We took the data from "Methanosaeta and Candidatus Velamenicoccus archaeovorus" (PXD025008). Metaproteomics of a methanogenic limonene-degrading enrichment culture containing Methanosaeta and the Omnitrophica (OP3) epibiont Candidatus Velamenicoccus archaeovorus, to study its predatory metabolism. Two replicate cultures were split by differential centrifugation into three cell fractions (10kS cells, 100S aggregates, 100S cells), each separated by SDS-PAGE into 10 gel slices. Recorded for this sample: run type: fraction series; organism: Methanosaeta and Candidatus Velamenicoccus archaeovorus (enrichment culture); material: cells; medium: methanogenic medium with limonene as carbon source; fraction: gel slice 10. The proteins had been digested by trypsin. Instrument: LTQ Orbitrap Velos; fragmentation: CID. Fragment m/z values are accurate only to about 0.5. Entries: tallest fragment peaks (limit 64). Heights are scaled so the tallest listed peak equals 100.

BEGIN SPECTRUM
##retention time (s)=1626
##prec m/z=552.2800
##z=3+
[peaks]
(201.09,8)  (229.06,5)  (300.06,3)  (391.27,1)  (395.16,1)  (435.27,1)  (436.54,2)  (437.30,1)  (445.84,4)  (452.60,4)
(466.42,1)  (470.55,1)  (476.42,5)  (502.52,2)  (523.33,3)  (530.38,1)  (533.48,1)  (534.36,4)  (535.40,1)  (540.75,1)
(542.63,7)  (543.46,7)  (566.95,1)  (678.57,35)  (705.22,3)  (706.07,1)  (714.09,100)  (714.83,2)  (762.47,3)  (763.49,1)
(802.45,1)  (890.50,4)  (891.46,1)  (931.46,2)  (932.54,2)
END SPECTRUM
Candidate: DIAPIHTQQQGAGYR, probability 0.90
Modified residues: none
Molecular formula: C71H111N23O23
Calculated mass: 1653.8223 Da
Precursor error: -2.5 ppm
Explained intensity: 73%
Backbone bonds with an ion: 3 of 14
Order taken from the database: D1-I2, P4-Q10, G11-R15
Peak assignments: 714.09 is y13++, 678.57 is y12++, 201.09 is a2+, 229.06 is b2+, 476.42 is y13+++, 452.60 is y12+++, 300.06 is b3+, 523.33 is y5+